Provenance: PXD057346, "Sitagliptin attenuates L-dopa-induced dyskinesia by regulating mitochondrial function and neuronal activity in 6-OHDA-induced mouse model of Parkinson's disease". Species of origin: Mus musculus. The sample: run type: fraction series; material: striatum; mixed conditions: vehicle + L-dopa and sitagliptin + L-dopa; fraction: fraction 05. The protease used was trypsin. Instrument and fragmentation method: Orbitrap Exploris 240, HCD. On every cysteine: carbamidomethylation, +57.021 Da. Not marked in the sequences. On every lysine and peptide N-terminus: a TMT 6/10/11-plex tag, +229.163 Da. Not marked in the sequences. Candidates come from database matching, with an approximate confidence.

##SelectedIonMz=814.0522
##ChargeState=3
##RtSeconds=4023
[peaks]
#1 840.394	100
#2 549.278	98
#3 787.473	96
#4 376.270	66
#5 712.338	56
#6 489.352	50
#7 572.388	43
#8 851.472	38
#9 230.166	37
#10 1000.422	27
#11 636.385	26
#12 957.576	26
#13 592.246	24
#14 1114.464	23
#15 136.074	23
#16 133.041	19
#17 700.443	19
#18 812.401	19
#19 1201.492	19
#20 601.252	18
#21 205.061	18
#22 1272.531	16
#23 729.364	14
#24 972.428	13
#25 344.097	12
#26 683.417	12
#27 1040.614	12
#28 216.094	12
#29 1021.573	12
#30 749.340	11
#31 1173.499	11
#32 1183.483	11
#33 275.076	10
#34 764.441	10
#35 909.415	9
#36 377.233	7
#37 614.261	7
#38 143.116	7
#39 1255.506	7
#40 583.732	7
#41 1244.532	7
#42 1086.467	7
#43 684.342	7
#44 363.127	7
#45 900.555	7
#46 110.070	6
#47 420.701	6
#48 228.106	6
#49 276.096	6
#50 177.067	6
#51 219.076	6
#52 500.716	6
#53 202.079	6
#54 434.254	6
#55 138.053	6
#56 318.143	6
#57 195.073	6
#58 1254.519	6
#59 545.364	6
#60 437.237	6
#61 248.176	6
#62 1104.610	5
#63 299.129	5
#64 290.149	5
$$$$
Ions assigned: 133.04 [imm(C(cam))] | 136.07 [imm(Y)] | 177.07 [int(M[Oxidation]G-CO)] | 202.08 [int(NS)] | 205.06 [int(M[Oxidation]G)] | 216.09 [int(SQ)] | 219.08 [int(AM[Oxidation])] | 230.17 [whole tag] | 275.08 [int(CN)] | 276.10 [int(QM[Oxidation])] | 318.14 [int(M[Oxidation]GI)] | 363.13 [int(SQM[Oxidation])] | 376.27 [y1] | 377.23 [b1] | 434.25 [b2] | 489.35 [y2] | 549.28 [b3] | 572.39 [y3-CH4SO] | 636.39 [y3] | 684.34 [a4] | 700.44 [y4-CH4SO] | 712.34 [b4] | 764.44 [y4] | 787.47 [y5-CH4SO] | 812.40 [a5] | 840.39 [b5] | 851.47 [y5] | 900.56 [y6-CH4SO] | 957.58 [y7-CH4SO] | 972.43 [a6] | 1000.42 [b6] | 1021.57 [y7] | 1086.47 [a7] | 1104.61 [y8-CH4SO] | 1114.46 [b7] | 1173.50 [a8] | 1183.48 [b8-H2O] | 1201.49 [b8] | 1244.53 [a9] | 1254.52 [b9-H2O] | 1255.51 [b9-NH3] | 1272.53 [b9]
Peptide candidates:
1. FGDYQCNSAM[Oxidation]GISQM[Oxidation]LK (prob. 99%)
PTMs: oxidation on M10 and oxidation on M15
Calculated mass: 2439.1638 Da
Backbone bonds with an ion: 15 of 16
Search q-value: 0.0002
Protein: Arginine--tRNA ligase, cytoplasmic (Rars1, Q9D0I9)
Protein positions: 110-126
Species: Mus musculus
Precursor neutral mass: 2439.135 Da
Order not fixed by the main ion series: G11-I12